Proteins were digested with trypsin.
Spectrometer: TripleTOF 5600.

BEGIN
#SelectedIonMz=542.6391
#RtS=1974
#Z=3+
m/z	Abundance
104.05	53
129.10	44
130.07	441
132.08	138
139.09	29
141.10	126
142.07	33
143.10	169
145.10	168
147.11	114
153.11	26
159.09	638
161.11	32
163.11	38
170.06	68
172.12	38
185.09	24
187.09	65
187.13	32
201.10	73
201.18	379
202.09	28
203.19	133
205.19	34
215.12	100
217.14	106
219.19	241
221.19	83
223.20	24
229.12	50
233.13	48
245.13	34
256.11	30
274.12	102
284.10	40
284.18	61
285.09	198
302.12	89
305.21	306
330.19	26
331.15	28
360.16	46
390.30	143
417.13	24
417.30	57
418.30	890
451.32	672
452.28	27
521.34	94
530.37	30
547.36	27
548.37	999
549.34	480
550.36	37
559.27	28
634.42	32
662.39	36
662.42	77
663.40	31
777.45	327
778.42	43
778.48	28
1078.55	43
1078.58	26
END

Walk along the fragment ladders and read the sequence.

The precursor's neutral mass is 1624.895 Da, given m/z 542.6391 and charge 3+.

Reading the y ions from the C-terminus, with water plus a proton (19.018) as the start:
y1 451.32: +432.30 = K(+304.21)
y2 548.37: +97.05 = P
y3 663.40: +115.03 = D
Difference between MH+ and the last y ion: 962.50 = a gap, not read here

b ladder, starting at 1.007 for a proton, read from the N-terminus:
b1 418.30: +417.29 = L/I with the terminal +304.21
b2 549.34: +131.04 = M
b3 662.42: +113.08 = L/I
b4 777.45: +115.03 = D
b6 1078.55: +301.10 = maybe D + W; order not shown
End of the b ladder to MH+ - H2O: 529.34 = maybe K(+304.21) + P; order not shown

The complement of y 663.40 lies 186.06 from b 777.45: W

Match: [iTRAQ8plex]-IMLDWDPK[iTRAQ8plex], calculated mass 1624.911 Da. Caveat: nothing in these steps tells L from I.

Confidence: almost certain
Ion assignments: 104.05 -> imm. M, 159.09 -> imm. W, 229.12 -> LD internal, 245.13 -> ML internal, 305.21 -> tag ion, 360.16 -> MLD internal, 390.30 -> a1, 418.30 -> b1, 451.32 -> y1, 521.34 -> a2, 548.37 -> y2, 549.34 -> b2, 634.42 -> a3, 662.42 -> b3, 663.40 -> y3, 777.45 -> b4, 1078.55 -> b6